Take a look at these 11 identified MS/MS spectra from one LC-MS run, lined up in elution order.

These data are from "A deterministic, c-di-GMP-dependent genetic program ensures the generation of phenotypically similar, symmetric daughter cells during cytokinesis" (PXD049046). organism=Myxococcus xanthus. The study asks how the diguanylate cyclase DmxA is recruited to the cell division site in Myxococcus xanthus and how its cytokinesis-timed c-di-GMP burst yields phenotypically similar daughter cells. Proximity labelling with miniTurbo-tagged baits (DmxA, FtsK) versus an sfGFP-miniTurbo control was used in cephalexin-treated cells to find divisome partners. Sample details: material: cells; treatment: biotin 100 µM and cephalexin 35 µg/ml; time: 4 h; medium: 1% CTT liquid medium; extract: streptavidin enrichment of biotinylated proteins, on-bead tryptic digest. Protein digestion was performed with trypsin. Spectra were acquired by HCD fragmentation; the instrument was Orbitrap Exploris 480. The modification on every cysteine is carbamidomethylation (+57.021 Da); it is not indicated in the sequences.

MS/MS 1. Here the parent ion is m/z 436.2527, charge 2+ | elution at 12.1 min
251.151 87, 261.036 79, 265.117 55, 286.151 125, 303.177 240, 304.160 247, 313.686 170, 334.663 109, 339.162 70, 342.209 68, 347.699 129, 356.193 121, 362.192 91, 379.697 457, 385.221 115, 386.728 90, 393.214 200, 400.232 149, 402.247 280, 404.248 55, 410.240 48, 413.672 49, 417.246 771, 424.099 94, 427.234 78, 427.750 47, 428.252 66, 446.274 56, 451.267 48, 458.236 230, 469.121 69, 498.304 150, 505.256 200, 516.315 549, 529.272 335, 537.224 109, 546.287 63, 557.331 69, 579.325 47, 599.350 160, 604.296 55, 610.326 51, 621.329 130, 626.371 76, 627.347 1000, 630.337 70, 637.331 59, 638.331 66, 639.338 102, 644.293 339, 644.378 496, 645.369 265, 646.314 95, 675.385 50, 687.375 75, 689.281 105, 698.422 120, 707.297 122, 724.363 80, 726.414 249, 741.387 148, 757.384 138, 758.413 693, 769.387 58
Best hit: LNQVLER - 99%
Modifications: none
Monoisotopic mass: 870.4923 Da
Intensity explained: 43%
Cleavages seen: 5 of 6
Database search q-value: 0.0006
Protein match: Uncharacterized protein (BHS09_11690, A0A4Y6DDE8)
Residues: 119-125
Taxon: Myxococcus xanthus
Fragment assignments: y2-H2O 286.151, y2 304.160, y5-H2O++ 313.686, b3-NH3 339.162, b3 356.193, y3 417.246, y4-H2O 498.304, y4 516.315, y5-H2O 626.371, y5-NH3 627.347, y5 644.378, y6-NH3 741.387, y6 758.413

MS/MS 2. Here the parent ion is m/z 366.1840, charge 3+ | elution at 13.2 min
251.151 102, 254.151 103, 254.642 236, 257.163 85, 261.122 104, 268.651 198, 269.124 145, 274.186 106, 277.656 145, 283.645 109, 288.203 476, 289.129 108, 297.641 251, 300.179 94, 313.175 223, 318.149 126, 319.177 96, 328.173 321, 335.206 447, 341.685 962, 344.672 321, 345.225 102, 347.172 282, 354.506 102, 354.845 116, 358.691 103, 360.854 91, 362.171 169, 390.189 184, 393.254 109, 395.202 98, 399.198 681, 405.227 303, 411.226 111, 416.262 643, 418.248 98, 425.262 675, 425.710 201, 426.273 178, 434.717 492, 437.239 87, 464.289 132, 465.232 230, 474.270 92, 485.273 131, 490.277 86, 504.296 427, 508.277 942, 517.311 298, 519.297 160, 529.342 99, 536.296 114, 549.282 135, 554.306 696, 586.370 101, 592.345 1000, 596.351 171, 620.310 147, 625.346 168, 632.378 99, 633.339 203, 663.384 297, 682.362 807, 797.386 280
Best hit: DLADGAEHLR - 99%
Modifications: none
Monoisotopic mass: 1095.5309 Da
Intensity explained: 38%
Cleavages seen: 7 of 9
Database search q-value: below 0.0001
Fragment assignments: y4-H2O++ 268.651, y4++ 277.656, y2 288.203, y5++ 313.175, y6++ 341.685, y7-H2O++ 390.189, y7++ 399.198, y3 425.262, y8-H2O++ 425.710, y8++ 434.717, y4-H2O 536.296, y4 554.306, y5 625.346, y6 682.362, y7 797.386
Probably mixed in: RGNHEVMVR, charge 3, m/z 366.53; its peaks: y2 274.186, b3 328.173, y3 405.227, b4 465.232, y4 504.296, y5 633.339

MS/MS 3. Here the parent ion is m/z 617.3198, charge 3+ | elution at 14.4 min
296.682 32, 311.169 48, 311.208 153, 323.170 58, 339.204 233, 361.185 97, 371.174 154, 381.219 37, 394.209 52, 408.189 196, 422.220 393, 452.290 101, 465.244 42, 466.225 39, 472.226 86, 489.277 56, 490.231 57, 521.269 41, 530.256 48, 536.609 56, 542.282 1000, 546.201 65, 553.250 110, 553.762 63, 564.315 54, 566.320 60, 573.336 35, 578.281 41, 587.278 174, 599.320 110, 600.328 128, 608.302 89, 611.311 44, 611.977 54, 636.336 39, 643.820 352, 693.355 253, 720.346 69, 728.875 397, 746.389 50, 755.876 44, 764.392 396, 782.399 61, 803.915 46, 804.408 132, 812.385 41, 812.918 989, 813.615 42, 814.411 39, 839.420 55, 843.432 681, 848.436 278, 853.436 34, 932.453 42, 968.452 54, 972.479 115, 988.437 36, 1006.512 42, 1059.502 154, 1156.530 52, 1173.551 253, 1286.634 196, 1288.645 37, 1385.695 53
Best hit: GPAPAAVLNSEPEQKGER - 99%
Modifications: none
Monoisotopic mass: 1848.9330 Da
Intensity explained: 76%
Cleavages seen: 12 of 17
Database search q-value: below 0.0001
Fragment assignments: internal APAA 311.169, b4 323.170, internal PAAV 339.204, y3 361.185, b5 394.209, y7++ 422.220, internal PAAVL 452.290, b6 465.244, y4 489.277, y9++ 530.256, y15+++ 542.282, b7 564.315, y10++ 587.278, y5-H2O 599.320, prec-H2O+++ 611.311, y11++ 643.820, y12++ 693.355, y13++ 728.875, y14-NH3++ 755.876, y14++ 764.392, y15-H2O++ 803.915, y15-NH3++ 804.408, y15++ 812.918, y7 843.432, y16++ 848.436, y8 972.479, y9 1059.502, y10-NH3 1156.530, y10 1173.551, y11 1286.634, y12 1385.695

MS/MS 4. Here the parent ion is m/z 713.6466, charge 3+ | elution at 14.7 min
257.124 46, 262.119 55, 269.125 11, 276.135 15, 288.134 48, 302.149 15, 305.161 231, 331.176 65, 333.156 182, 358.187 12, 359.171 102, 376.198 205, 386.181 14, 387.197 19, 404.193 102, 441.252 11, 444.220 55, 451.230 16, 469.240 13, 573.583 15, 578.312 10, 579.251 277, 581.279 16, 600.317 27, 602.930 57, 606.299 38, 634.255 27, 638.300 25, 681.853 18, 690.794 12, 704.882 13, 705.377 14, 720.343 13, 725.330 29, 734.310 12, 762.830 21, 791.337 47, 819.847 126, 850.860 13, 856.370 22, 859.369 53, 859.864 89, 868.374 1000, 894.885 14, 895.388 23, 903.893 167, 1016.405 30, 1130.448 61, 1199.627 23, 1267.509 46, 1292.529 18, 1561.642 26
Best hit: AGGFAPGGGSLHNCMSGHGPDR - 99%
Modifications: only the fixed ones
Monoisotopic mass: 2137.9170 Da
Intensity explained: 76%
Cleavages seen: 16 of 21
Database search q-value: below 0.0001
Protein match: Homogentisate 1,2-dioxygenase (hmgA, Q1D8L9)
Residues: 357-378
Taxon: Myxococcus xanthus
Fragment assignments: internal GGF 262.119, internal PGGG 269.125, internal GFA 276.135, a4 305.161, b4 333.156, a5 376.198, b5-H2O 386.181, y3 387.197, b5 404.193, y4 444.220, internal PGGGSL 469.240, y5 581.279, y11++ 634.255, y6 638.300, y12++ 690.794, y7 725.330, y13++ 734.310, y14++ 762.830, y15++ 791.337, y16++ 819.847, y8 856.370, y17-H2O++ 859.369, y17-NH3++ 859.864, y17++ 868.374, y18-H2O++ 894.885, y18-H2O++ iso1 895.388, y18++ 903.893, y9 1016.405, y10 1130.448, y11 1267.509

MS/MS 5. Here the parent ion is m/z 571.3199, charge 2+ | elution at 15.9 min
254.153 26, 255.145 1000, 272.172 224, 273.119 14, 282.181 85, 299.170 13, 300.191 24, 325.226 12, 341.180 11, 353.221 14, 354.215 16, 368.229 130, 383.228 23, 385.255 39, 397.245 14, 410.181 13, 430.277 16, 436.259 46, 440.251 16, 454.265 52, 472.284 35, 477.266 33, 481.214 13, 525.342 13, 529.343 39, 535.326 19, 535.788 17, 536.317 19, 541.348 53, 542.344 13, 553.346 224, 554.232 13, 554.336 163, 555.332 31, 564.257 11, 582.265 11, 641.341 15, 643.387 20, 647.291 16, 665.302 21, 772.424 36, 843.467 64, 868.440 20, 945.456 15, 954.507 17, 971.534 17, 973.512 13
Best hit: GLQAENVRVVG - 90%
Modifications: none
Monoisotopic mass: 1140.6251 Da
Intensity explained: 9%
Cleavages seen: 6 of 10
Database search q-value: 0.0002
Fragment assignments: b3 299.170, y4 430.277, y9-H2O++ 477.266, y5 529.343, y6 643.387, y7 772.424, y8 843.467, y9-NH3 954.507, y9 971.534

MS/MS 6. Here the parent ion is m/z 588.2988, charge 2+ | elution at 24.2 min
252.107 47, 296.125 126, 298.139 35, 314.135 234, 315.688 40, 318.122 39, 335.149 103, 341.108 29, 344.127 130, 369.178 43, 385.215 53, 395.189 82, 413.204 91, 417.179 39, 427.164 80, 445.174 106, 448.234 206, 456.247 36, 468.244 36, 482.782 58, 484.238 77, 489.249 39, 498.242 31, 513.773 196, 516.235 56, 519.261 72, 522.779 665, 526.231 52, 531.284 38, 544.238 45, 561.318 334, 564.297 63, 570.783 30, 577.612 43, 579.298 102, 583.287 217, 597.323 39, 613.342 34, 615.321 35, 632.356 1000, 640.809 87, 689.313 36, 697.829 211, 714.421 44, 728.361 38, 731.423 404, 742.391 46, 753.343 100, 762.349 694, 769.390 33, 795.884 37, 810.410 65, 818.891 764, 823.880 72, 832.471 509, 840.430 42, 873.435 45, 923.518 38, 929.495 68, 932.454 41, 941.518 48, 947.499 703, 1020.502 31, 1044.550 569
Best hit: MPDTVALLCR - 99%
Modifications: only the fixed ones
Monoisotopic mass: 1174.5839 Da
Intensity explained: 63%
Cleavages seen: 8 of 9
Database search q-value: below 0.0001
Fragment assignments: internal PDT-H2O 296.125, internal PDT 314.135, y2-NH3 318.122, y2 335.149, b3 344.127, internal PDTV 413.204, a4 417.179, b4-H2O 427.164, b4 445.174, y3 448.234, internal PDTVA 484.238, y9-H2O++ 513.773, y9++ 522.779, b5-H2O 526.231, b5 544.238, y4 561.318, prec-H2O++ 579.298, internal PDTVAL 597.323, y5 632.356, b7 728.361, y6 731.423, y7 832.471, y8-H2O 929.495, y8 947.499, y9 1044.550

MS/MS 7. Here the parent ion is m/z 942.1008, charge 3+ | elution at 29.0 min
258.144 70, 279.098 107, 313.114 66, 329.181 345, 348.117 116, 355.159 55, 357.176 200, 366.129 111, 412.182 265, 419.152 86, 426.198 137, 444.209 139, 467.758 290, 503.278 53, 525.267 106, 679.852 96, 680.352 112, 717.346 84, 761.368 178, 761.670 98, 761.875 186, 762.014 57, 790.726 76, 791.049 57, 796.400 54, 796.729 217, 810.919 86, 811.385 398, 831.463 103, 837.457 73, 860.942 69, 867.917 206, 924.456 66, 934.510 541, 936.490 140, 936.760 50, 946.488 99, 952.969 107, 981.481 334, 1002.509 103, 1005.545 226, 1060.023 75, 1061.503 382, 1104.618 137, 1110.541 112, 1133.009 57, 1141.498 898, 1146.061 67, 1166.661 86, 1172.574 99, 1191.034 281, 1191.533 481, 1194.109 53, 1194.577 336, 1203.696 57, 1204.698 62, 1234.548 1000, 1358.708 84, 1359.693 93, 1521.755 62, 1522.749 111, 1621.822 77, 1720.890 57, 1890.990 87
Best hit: DAGISVCCGGIIGMGESVDDRCNLLR - 90%
Modifications: only the fixed ones
Monoisotopic mass: 2823.2772 Da
Intensity explained: 51%
Cleavages seen: 12 of 25
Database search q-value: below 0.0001
Protein match: Biotin synthase (bioB, Q1DCV9)
Residues: 209-234
Taxon: Myxococcus xanthus
Fragment assignments: internal GIS 258.144, a4 329.181, b4 357.176, b5-H2O 426.198, b5 444.209, b6-H2O 525.267, y12++ 717.346, y14++ 811.385, y6 831.463, y15++ 867.917, y16++ 924.456, y7 946.488, y17++ 952.969, y18++ 981.481, y8 1061.503, y20-NH3++ 1133.009, y20++ 1141.498, y21++ 1191.034, y21++ iso1 1191.533, y22++ 1234.548
Probably mixed in: LLEELYSRPDAAYVVVAPPSHEVLR, charge 3, m/z 941.84; its peaks: y7 837.457, y8 934.510, y9 1005.545, y10 1104.618, b13 1521.755

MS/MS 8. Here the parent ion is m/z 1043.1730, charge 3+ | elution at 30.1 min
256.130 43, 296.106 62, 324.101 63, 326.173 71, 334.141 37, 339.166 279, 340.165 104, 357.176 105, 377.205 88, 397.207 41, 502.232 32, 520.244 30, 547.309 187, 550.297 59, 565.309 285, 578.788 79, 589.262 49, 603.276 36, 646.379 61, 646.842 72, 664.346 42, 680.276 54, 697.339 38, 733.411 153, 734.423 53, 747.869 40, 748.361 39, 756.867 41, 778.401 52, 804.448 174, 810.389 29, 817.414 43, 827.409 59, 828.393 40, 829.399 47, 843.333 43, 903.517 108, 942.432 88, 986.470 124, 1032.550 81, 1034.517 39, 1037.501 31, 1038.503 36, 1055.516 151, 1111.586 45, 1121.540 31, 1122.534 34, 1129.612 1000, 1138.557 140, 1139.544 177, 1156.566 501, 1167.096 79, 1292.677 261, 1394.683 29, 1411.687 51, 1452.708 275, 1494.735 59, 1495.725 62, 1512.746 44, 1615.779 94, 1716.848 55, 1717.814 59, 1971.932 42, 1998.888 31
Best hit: NPQPINYDLTPSATYCYPEVASVGLTEK - 98%
Modifications: only the fixed ones
Monoisotopic mass: 3126.4856 Da
Intensity explained: 81%
Cleavages seen: 19 of 27
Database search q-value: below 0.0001
Fragment assignments: internal PSA 256.130, internal YC-CO 296.106, internal YC 324.101, internal PEV 326.173, b3 340.165, internal TPSA 357.176, y3 377.205, internal PEVA 397.207, internal PSATY 520.244, y5 547.309, b5 550.297, y11++ 565.309, internal PINYD 603.276, y6 646.379, y12++ 646.842, b6 664.346, internal PSATYC 680.276, y7 733.411, y8 804.448, b7-NH3 810.389, b7 827.409, y9 903.517, b8 942.432, y18++ 986.470, y10 1032.550, prec-NH3+++ 1037.501, b9-NH3 1038.503, b9 1055.516, y11 1129.612, b10-H2O 1138.557, b10-NH3 1139.544, b10 1156.566, y12 1292.677, y25++ 1394.683, b13 1411.687, y13 1452.708, b14-H2O 1494.735, b14-NH3 1495.725, b14 1512.746, y14 1615.779, y18 1971.932, b17 1998.888

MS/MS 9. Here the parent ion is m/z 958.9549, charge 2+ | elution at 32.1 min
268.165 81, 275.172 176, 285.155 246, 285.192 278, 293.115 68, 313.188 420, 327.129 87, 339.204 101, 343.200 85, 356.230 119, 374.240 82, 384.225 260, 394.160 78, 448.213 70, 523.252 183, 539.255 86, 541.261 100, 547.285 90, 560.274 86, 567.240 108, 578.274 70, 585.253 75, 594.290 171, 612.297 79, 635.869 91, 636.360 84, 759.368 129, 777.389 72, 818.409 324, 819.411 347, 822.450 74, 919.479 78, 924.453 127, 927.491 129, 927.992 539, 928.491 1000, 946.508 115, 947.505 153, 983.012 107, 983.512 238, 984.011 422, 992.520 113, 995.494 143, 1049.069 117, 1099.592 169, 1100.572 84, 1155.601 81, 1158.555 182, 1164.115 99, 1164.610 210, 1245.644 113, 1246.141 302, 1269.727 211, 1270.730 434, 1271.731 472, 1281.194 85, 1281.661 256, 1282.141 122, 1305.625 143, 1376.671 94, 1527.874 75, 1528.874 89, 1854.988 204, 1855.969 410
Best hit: [Gln->pyro-Glu]-QGTGLTAFYAANSLSNYR - 90%
Modifications: cyclisation to pyroglutamate on the N-terminus
Monoisotopic mass: 1915.9064 Da
Intensity explained: 13%
Cleavages seen: 7 of 17
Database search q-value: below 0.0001
Fragment assignments: b4 327.129, b6-H2O 523.252, y4 539.255, b6 541.261, b7-H2O 594.290, b7 612.297, b8 759.368, y8 924.453, y9 995.494, y10 1158.555, y11 1305.625, y12 1376.671
Probably mixed in: AAAVAYETLQPDDGSLPLLKPMSEVAGK, charge 3, m/z 957.83; its peaks: y3 275.172, b4 313.188, y4 374.240, b5 384.225, b6 547.285, y8 818.409, y9 946.508, y12 1269.727

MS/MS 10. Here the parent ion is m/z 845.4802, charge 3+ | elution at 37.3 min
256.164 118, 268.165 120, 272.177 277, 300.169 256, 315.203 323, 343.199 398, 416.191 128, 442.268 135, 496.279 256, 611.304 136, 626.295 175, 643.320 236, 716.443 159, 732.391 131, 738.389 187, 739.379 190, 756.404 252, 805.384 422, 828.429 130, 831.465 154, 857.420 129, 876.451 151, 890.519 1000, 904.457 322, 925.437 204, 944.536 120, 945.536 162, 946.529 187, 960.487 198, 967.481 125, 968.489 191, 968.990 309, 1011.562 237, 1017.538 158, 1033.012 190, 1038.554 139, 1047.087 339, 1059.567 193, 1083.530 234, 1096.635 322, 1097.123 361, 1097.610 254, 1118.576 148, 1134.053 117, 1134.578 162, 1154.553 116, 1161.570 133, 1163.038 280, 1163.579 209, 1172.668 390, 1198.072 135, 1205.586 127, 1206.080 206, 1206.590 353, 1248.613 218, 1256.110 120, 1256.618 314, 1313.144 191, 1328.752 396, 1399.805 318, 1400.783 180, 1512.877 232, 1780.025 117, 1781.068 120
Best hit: SVGVVANQPAVLAGVLDIDASIKAAR - 90%
Modifications: none
Monoisotopic mass: 2533.4228 Da
Intensity explained: 40%
Cleavages seen: 12 of 25
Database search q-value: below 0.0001
Fragment assignments: internal VGV 256.164, internal PAV 268.165, y3-NH3 300.169, a4 315.203, b4 343.199, b5 442.268, y7 716.443, b8-NH3 738.389, y8 831.465, y18++ 890.519, y9 944.536, y19-H2O++ 945.536, y20++ 1011.562, y21++ 1047.087, y10 1059.567, y22++ 1096.635, y11 1172.668, y13 1328.752, y14 1399.805, y15 1512.877, y18 1780.025

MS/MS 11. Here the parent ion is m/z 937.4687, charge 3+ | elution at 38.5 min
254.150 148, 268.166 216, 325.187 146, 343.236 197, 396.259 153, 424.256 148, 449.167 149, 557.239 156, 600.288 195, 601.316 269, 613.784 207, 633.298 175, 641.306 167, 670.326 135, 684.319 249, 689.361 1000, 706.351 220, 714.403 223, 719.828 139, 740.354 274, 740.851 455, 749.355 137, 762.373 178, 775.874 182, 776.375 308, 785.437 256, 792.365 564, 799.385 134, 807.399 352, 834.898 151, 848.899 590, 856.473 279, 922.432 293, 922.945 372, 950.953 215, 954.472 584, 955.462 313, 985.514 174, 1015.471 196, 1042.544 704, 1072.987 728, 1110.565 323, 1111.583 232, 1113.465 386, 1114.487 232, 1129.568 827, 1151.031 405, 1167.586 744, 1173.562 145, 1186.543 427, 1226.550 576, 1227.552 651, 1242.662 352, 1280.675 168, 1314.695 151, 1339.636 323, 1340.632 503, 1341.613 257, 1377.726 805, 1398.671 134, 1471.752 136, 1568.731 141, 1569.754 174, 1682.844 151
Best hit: LFENHPEMDIIGTALSGEAALEEVPK - 99%
Modifications: none
Monoisotopic mass: 2809.3844 Da
Intensity explained: 41%
Cleavages seen: 14 of 25
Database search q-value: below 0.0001
Protein match: Response regulator transcription factor (HNV28_36265, A0A7Y4IQY8)
Residues: 35-60
Taxon: Myxococcus xanthus
Fragment assignments: y3 343.236, b9++ 557.239, y5 601.316, b10++ 613.784, b5 641.306, b11++ 670.326, y6 714.403, b13-H2O++ 740.354, b13-NH3++ 740.851, b13++ 749.355, b14-H2O++ 775.874, b14-NH3++ 776.375, y7 785.437, y8 856.473, y9 985.514, y10 1042.544, y11-H2O 1111.583, b9 1113.465, y11 1129.568, b10 1226.550, b10 iso1 1227.552, y12 1242.662, b11 1339.636, y25-NH3++ 1340.632, y15 1471.752, b14 1568.731
Probably mixed in: M[Oxidation]ALHYAEEHLGVTDIFGEDVGAPLGGVFTCTQGLK, charge 4, m/z 937.95; its peaks: y6 706.351, y7 807.399, y8 954.472, y10 1110.565, y11 1167.586, y13 1377.726